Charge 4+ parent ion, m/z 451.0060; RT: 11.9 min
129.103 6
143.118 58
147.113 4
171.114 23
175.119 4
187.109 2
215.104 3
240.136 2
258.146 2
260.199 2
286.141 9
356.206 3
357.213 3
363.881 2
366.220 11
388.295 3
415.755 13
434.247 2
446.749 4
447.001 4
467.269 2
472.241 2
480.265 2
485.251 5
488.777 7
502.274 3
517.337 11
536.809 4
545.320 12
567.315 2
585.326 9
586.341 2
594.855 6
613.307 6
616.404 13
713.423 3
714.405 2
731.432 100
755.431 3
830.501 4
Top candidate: unknown
Measured neutral mass: 1799.995 Da

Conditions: Sample origin: Desulfofundulus sp. TPOSR. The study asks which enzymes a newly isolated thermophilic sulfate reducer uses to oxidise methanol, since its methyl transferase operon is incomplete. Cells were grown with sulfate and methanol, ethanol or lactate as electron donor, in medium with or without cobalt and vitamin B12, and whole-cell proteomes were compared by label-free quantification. Sample details: strain: TPOSR (DSM 110707); genome: GCF_011393055.1; material: cells; treatment: lactate (20 mM) as electron donor; time: mid-exponential phase. Proteolytic enzyme: trypsin. Run on Orbitrap Exploris 480, fragmented with HCD.